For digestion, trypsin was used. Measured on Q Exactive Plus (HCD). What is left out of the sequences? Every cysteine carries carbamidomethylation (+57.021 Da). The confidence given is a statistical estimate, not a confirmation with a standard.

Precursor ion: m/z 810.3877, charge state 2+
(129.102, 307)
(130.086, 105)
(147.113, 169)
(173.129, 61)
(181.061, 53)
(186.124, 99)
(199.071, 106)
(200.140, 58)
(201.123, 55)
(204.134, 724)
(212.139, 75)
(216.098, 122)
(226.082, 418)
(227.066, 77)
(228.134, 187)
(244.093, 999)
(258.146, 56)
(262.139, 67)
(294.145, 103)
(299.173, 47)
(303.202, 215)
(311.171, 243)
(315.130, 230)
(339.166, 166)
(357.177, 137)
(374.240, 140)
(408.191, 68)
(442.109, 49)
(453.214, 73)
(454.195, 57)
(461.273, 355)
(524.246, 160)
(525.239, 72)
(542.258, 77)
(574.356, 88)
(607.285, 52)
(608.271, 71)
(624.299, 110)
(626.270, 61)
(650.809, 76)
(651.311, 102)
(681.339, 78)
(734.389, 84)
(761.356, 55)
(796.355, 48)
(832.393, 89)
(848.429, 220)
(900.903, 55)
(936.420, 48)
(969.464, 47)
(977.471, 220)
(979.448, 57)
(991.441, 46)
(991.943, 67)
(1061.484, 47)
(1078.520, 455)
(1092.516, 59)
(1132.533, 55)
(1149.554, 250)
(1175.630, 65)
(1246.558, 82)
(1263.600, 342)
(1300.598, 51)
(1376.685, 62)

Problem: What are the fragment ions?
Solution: 129.102 = y1-H2O+ | 130.086 = y1-NH3+ | 147.113 = y1+ | 173.129 = IS-CO internal | 186.124 = y2-H2O+ | 200.140 = NI-CO internal | 201.123 = IS internal | 204.134 = y2+ | 216.098 = a2+ | 226.082 = b2-H2O+ | 227.066 = b2-NH3+ | 228.134 = NI internal | 244.093 = b2+ | 258.146 = SAV internal | 299.173 = INA internal | 303.202 = y3+ | 339.166 = b3-H2O+ | 357.177 = b3+ | 374.240 = y4+ | 453.214 = b4-H2O+ | 454.195 = b4-NH3+ | 461.273 = y5+ | 524.246 = b5-H2O+ | 542.258 = b5+ | 574.356 = y6+ | 734.389 = y7+ | 848.429 = y8+ | 977.471 = y9+ | 1061.484 = y10-NH3+ | 1078.520 = y10+ | 1132.533 = y11-NH3+ | 1149.554 = y11+ | 1263.600 = y12+ | 1376.685 = y13+

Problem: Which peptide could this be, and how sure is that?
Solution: ENINATENCISAVGK
Assignment confidence: almost certain

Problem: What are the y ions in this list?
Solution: y1, y2, y3, y4, y5, y6, y7, y8, y9, y10, y11, y12 and y13.

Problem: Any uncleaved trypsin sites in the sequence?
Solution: Missed sites: 0.